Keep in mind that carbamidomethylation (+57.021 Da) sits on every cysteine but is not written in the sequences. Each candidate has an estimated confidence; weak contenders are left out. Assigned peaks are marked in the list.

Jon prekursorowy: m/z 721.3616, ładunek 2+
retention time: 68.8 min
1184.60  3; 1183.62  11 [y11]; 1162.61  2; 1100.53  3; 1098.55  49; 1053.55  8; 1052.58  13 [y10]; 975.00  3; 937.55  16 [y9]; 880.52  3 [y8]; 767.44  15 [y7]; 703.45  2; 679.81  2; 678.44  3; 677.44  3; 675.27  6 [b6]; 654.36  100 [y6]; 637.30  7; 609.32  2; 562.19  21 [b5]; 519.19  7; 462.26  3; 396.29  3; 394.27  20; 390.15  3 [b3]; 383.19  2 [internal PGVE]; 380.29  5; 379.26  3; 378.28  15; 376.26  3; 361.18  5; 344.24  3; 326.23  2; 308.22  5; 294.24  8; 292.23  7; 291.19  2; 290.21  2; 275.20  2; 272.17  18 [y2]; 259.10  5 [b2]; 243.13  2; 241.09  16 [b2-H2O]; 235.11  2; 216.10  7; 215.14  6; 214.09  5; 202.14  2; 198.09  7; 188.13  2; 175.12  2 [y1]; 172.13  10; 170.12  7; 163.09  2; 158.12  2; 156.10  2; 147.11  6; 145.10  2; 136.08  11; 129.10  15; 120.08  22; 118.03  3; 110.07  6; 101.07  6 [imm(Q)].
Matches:
* [Carbamyl]-SQMDGLIPGVEPR: 99%
Molecular formula: C60H100N18O21S
Calculated mass: 1440.7031 Da
Mass error: +3.8 ppm
Protein match: Nucleolar protein 58 (NOP58, Q9Y2X3)
Position in protein: 121-133
Protein's organism: Homo sapiens
Precursor neutral mass: 1440.709 Da

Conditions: The sample under study is from Homo sapiens. The proteins had been digested by trypsin. Fragment ions were generated by HCD.